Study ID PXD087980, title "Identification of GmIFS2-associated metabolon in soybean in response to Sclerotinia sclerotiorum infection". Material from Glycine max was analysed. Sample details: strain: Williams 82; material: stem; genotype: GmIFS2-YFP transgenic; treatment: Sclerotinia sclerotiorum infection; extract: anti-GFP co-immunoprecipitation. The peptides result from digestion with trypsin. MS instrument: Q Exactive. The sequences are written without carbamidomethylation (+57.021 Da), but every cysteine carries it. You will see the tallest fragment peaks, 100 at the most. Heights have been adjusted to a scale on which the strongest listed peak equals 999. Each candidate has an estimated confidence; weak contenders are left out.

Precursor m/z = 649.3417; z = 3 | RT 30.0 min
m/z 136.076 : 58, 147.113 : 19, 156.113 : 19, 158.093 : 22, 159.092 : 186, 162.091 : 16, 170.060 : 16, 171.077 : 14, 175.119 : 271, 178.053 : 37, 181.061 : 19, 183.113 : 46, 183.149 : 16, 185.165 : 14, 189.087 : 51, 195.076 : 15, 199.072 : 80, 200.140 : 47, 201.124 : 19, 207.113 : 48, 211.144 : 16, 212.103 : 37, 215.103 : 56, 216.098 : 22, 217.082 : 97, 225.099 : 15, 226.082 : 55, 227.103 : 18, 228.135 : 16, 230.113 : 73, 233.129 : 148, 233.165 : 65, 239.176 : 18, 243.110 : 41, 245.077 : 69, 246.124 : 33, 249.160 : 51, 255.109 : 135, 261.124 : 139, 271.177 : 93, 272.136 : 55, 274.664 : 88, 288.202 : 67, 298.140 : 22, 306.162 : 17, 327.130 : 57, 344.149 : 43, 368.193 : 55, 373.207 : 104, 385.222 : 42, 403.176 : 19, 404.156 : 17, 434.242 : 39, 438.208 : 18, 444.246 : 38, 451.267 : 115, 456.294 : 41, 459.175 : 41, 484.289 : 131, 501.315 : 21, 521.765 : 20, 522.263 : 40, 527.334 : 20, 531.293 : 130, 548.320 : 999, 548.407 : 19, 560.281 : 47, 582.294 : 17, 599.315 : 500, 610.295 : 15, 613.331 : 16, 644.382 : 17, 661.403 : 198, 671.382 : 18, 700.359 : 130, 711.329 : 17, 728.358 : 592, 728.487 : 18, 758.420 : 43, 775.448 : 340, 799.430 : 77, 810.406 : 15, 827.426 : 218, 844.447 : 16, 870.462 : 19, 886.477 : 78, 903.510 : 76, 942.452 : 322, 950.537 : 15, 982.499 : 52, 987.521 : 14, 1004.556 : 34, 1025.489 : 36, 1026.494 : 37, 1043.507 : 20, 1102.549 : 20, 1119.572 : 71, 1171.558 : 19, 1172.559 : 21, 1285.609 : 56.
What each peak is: 136.076 [immonium Y] | 158.093 [y1-NH3] | 175.119 [y1] | 183.149 [int. LP-CO] | 189.087 [int. DT-CO] | 199.072 [int. DT-H2O] | 200.140 [int. NL-CO] | 211.144 [int. LP] | 212.103 [int. TQ-H2O] | 215.103 [int. VD] | 217.082 [int. DT] | 228.135 [int. NL] | 230.113 [int. TQ] | 233.129 [int. PY-CO] | 243.110 [int. QN] | 245.077 [int. DE] | 255.109 [b2-NH3] | 261.124 [int. PY] | 271.177 [y2-NH3] | 272.136 [b2] | 274.664 [y4^2] | 288.202 [y2] | 368.193 [b3-NH3] | 385.222 [b3] | 434.242 [y3-NH3] | 451.267 [y3] | 456.294 [a4] | 459.175 [int. DEVD] | 484.289 [b4] | 531.293 [y4-NH3] | 548.320 [y4] | 582.294 [b5-NH3] | 599.315 [b5] | 644.382 [y5-NH3] | 661.403 [y5] | 700.359 [a6] | 711.329 [b6-NH3] | 728.358 [b6] | 758.420 [y6-NH3] | 775.448 [y6] | 799.430 [a7] | 810.406 [b7-NH3] | 827.426 [b7] | 886.477 [y7-NH3] | 903.510 [y7] | 942.452 [b8] | 987.521 [y8-NH3] | 1004.556 [y8] | 1025.489 [b9-H2O] | 1026.494 [b9-H2O iso1] | 1043.507 [b9] | 1102.549 [y9-NH3] | 1119.572 [y9] | 1171.558 [b10] | 1172.559 [b10 iso1] | 1285.609 [b11]
First choice: DRLVDEVDTQNLPYIR
Confidence in the match: 99%
Theoretical neutral mass: 1944.9905 Da | Mass error: +6.6 ppm | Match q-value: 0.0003 | Measured neutral mass: 1945.003 Da | Order not shown by the fragments: D1-R2